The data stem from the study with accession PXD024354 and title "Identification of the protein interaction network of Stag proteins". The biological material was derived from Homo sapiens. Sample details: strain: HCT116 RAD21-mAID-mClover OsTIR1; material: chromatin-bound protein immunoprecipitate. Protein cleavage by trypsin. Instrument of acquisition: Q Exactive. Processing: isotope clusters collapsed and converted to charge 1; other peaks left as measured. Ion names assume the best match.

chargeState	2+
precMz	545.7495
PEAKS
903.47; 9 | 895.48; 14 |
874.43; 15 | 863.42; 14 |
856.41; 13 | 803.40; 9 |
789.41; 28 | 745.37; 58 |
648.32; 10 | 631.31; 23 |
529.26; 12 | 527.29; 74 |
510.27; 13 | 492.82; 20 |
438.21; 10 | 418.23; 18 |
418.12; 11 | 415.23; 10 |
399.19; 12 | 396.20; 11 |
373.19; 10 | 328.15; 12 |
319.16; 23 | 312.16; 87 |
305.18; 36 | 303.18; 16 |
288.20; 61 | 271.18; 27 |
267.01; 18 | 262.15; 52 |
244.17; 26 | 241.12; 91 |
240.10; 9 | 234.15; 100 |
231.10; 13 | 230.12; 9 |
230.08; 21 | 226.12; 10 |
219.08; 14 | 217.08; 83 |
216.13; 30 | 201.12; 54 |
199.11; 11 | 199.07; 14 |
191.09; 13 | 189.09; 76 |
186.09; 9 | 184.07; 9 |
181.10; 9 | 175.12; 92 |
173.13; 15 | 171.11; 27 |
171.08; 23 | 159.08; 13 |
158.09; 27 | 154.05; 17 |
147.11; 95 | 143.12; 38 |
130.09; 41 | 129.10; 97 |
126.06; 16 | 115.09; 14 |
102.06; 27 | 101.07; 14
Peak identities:
| m/z | ion |
|---|---|
| 147.11 | y1 +K |
| 319.16 | y3 +GD |
| 418.23 | y4 +V |
| 648.32 | y6 +TE |
| 745.37 | y7 +P |
| 373.19 | y7^2+ |
| 217.08 | b2 +SE |
| 129.10 | y1-H2O |
| 130.09 | y1-NH3 |
| 529.26 | y5-H2O |
| 856.41 | y8-H2O |
| 199.07 | b2-H2O |
| 189.09 | a2 |
| 328.15 | EPT internal |
| 102.06 | imm. E |
Peptide call: SEEPTEVGDK (0.99)
PTMs: none; Calculated mass: 1089.4826 Da; Error: +1.7 ppm; Share of listed intensity explained: 31%; Cleavages seen: 6 of 9; From protein: Nucleosome-remodeling factor subunit BPTF (BPTF, Q12830); Location: 620-629; Measured neutral mass: 1089.484 Da; Stretches of unproven order: S1-E2, T5-E6, G8-D9